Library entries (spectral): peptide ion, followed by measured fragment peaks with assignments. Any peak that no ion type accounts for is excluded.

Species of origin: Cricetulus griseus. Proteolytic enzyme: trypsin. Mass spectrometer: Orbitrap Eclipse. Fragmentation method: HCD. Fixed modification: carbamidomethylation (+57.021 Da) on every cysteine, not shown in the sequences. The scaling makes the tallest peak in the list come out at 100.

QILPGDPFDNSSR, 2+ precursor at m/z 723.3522
• 175.1175 — 14.6 (y1)
• 214.1544 — 44.8 (a2)
• 224.1391 — 12.5 (b2-H2O)
• 225.1222 — 4.3 (b2-NH3)
• 242.1494 — 40.6 (b2)
• 270.1082 — 20.6 (int(PGD))
• 337.2234 — 13.6 (b3-H2O)
• 355.2350 — 18.6 (b3)
• 383.1923 — 6.0 (int(LPGD))
• 463.2230 — 12.3 (y4)
• 546.2386 — 39.9 (y10++)
• 602.7781 — 12.8 (y11++)
• 714.3480 — 19.8 (precursor-H2O++)
• 822.3712 — 77.2 (y7)
• 937.4129 — 4.3 (y8)
• 994.4281 — 9.8 (y9)
• 1074.4513 — 4.5 (y10-NH3)
• 1091.4723 — 100.0 (y10)
• 1204.5511 — 22.9 (y11)
Confidence: very strong

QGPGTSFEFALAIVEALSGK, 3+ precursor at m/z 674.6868
• 157.1330 — 20.6 (int(AL-CO))
• 159.0759 — 3.5 (int(GT))
• 185.1283 — 15.1 (int(AL))
• 185.1644 — 11.2 (int(IV-CO))
• 191.1166 — 4.2 (int(FA-CO))
• 204.1335 — 20.5 (y2)
• 213.1589 — 10.2 (int(IV))
• 219.1108 — 4.0 (int(FA))
• 229.1182 — 6.2 (int(VE))
• 235.1087 — 4.8 (int(SF))
• 256.1626 — 4.4 (int(ALA))
• 277.1181 — 4.8 (int(FE))
• 291.1657 — 38.0 (y3)
• 300.1553 — 11.1 (int(VEA))
• 342.2031 — 5.4 (int(IVE))
• 352.2023 — 4.4 (y7++)
• 404.2489 — 20.6 (y4)
• 413.2393 — 10.2 (int(AIVE))
• 424.1814 — 5.8 (b5-NH3)
• 441.2099 — 5.5 (b5)
• 475.2867 — 29.9 (y5)
• 510.2314 — 5.1 (b6-H2O)
• 604.3279 — 61.0 (y6)
• 703.3961 — 100.0 (y7)
• 786.3411 — 17.1 (b8-H2O)
• 787.3278 — 13.7 (b8-NH3)
• 804.3480 — 42.9 (b8)
• 816.4789 — 73.8 (y8)
• 887.5166 — 78.2 (y9)
• 933.4022 — 9.3 (b9-H2O)
• 934.3979 — 9.5 (b9-NH3)
• 951.4193 — 26.2 (b9)
• 1000.6039 — 31.8 (y10)
• 1004.4428 — 16.9 (b10-H2O)
• 1005.4380 — 23.3 (b10-NH3)
• 1022.4539 — 54.8 (b10)
• 1071.6359 — 8.1 (y11)
• 1117.5326 — 8.4 (b11-H2O)
• 1135.5435 — 12.0 (b11)
• 1188.5725 — 8.6 (b12-H2O)
Confidence: very strong

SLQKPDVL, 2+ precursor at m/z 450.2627
• 101.0708 — 17.4 (imm(Q))
• 132.1015 — 31.5 (y1)
• 173.1280 — 100.0 (a2)
• 201.1227 — 22.5 (b2)
• 213.1594 — 31.2 (y2-H2O)
• 231.1694 — 2.7 (y2)
• 312.1551 — 9.9 (b3-NH3)
• 329.1821 — 4.1 (b3)
• 440.2492 — 4.8 (b4-NH3)
• 443.2496 — 20.7 (y4)
• 469.2421 — 3.4 (int(QKPD))
• 536.3173 — 9.3 (b5-H2O)
• 571.3442 — 10.8 (y5)
• 669.3522 — 16.3 (b6)
• 681.3922 — 11.7 (y6-H2O)
• 682.3796 — 12.7 (y6-NH3)
• 699.4039 — 15.6 (y6)
• 740.4321 — 2.8 (a7)
• 768.4244 — 13.1 (b7)
Confidence: strong

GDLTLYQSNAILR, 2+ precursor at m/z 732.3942
• 175.1188 — 11.9 (y1)
• 187.1441 — 9.5 (int(LT-CO))
• 197.1282 — 5.9 (int(LT-H2O))
• 201.1234 — 11.1 (int(DL-CO))
• 215.1375 — 9.9 (int(LT))
• 216.0976 — 10.9 (int(QS))
• 229.1181 — 5.6 (int(DL))
• 258.1444 — 3.0 (a3)
• 286.1378 — 12.1 (b3)
• 288.2025 — 6.1 (y2)
• 292.1293 — 2.9 (int(YQ))
• 369.1766 — 31.4 (b4-H2O)
• 387.1868 — 25.1 (b4)
• 482.2568 — 12.2 (b5-H2O)
• 500.2723 — 5.0 (b5)
• 586.3666 — 7.4 (y5)
• 673.3991 — 31.2 (y6)
• 784.4369 — 4.4 (y7-NH3)
• 801.4560 — 47.6 (y7)
• 947.4872 — 4.6 (y8-NH3)
• 964.5179 — 100.0 (y8)
• 1077.6042 — 33.9 (y9)
• 1178.6538 — 14.7 (y10)
Confidence: very strong